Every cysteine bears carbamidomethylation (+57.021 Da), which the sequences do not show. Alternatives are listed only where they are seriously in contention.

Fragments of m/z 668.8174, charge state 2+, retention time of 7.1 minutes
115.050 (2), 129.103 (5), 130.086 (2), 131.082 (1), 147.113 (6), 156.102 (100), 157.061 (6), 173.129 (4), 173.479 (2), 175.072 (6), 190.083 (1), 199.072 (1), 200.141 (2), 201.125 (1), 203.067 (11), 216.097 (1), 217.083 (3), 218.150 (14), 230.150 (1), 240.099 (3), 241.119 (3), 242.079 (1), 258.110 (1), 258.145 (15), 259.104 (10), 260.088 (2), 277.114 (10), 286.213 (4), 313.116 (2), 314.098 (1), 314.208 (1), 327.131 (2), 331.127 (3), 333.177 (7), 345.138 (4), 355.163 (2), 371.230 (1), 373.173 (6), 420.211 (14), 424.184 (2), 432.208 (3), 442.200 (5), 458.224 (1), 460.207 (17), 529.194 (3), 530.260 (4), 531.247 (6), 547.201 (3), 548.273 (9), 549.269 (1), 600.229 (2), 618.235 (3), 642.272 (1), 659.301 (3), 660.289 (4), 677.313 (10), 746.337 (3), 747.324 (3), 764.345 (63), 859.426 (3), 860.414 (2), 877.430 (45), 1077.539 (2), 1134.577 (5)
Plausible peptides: {"SDGK[Lactyl]ISEQSDAK": "90%"}
Modified residues: lactylation on K4 | Calculated mass: 1335.6154 Da | Precursor error: +3.6 ppm | Bond coverage: 10 of 11 | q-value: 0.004 | Organism: Mus musculus | Stretches of unproven order: S1-D2
Ions assigned: 147.11 (y1) | 218.15 (y2) | 333.18 (y3) | 420.21 (y4) | 548.27 (y5) | 677.31 (y6) | 764.35 (y7) | 877.43 (y8) | 1077.54 (y9) | 1134.58 (y10) | 203.07 (b2) | 260.09 (b3) | 460.21 (b4) | 129.10 (y1-H2O) | 130.09 (y1-NH3) | 200.14 (y2-H2O) | 201.13 (y2-NH3) | 530.26 (y5-H2O) | 531.25 (y5-NH3) | 659.30 (y6-H2O) | 746.34 (y7-H2O) | 747.32 (y7-NH3) | 859.43 (y8-H2O) | 242.08 (b3-H2O) | 175.07 (a2) | 432.21 (a4) | 199.07 (internal SE-H2O) | 216.10 (internal QS) | 217.08 (internal SE) | 230.15 (internal GK[Lactyl]-CO) | 240.10 (internal EQ-H2O) | 258.11 (internal EQ) | 258.15 (internal GK[Lactyl]) | 286.21 (internal K[Lactyl]I-CO) | 313.12 (internal QSD-H2O) | 314.21 (internal K[Lactyl]I) | 331.13 (internal QSD) | 371.23 (internal GK[Lactyl]I) | 373.17 (internal DGK[Lactyl]) | 458.22 (internal ISEQ)

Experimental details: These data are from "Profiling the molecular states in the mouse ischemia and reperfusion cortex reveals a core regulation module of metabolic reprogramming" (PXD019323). Organism of origin: Mus musculus. The peptides come from proteins digested with trypsin. Spectra from Q Exactive Plus, fragmentation method HCD.